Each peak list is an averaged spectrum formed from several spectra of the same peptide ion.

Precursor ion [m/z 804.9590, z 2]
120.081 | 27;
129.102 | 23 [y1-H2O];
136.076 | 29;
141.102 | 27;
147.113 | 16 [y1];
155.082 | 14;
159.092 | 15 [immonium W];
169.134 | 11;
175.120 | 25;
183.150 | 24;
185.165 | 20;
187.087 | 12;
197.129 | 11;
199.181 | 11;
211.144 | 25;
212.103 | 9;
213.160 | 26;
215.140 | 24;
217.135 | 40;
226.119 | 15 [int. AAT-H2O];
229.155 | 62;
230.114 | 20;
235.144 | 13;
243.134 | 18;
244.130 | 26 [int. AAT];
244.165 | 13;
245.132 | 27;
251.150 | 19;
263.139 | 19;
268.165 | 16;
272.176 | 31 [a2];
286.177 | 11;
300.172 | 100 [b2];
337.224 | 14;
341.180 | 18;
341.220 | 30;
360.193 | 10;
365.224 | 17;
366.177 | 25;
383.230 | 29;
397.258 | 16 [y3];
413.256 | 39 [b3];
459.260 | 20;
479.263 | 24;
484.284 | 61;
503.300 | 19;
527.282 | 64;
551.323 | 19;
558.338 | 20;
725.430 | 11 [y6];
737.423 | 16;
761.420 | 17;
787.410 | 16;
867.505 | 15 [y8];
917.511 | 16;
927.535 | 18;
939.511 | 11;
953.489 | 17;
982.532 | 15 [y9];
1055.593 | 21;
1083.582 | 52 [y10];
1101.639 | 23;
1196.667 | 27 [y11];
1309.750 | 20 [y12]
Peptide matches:
#1 LWLITDAATQVHLK (prob. 98%)
Modifications: none
Theoretical neutral mass: 1607.9035 Da
Explained intensity: 28%
Cleavages seen: 8 of 13
Order not shown by the fragments: L1-W2, T9-V11, H12-L13

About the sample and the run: Origin (species): Escherichia coli. Note that fragmentation was by HCD.